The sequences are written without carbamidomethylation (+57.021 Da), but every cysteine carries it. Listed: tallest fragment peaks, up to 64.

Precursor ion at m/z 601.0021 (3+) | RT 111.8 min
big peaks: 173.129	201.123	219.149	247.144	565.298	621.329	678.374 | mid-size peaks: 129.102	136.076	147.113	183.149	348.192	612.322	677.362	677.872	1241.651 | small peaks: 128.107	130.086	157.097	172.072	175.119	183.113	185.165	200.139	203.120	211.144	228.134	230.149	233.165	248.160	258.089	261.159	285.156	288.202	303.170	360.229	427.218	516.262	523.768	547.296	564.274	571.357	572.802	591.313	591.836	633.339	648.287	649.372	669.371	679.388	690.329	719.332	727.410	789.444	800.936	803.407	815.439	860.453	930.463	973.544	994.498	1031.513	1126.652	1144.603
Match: SLFVLPLTDHLPGYTK
Probability correct: 0.99
Theoretical neutral mass: 1799.9822 Da | Bond coverage: 12 of 15 | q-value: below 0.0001 | Stretches of unproven order: S1-L2, P12-Y14
Assignments: y1-H2O+ = 129.10 | y1-NH3+ = 130.09 | imm(Y) = 136.08 | y1+ = 147.11 | a2+ = 173.13 | b2-H2O+ = 183.11 | int(LP-CO) = 183.15 | b2+ = 201.12 | int(LP) = 211.14 | int(FV-CO) = 219.15 | y2-H2O+ = 230.15 | int(LF-CO) = 233.17 | int(FV) = 247.14 | y2+ = 248.16 | int(LF) = 261.16 | b3+ = 348.19 | int(LFV) = 360.23 | int(PLTD) = 427.22 | y9++ = 516.26 | int(PLTDH) = 564.27 | y5+ = 565.30 | y10++ = 572.80 | y11-H2O++ = 612.32 | y11++ = 621.33 | int(PLTDHL) = 677.36 | y12++ = 677.87 | y6+ = 678.37 | y13++ = 727.41 | y14++ = 800.94 | y7+ = 815.44 | y8+ = 930.46 | y9+ = 1031.51 | y10+ = 1144.60 | y11+ = 1241.65

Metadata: Source species: Nematostella vectensis. Digestion of the proteins employed trypsin. For these measurements the instrument was Q Exactive and fragmentation was done by HCD.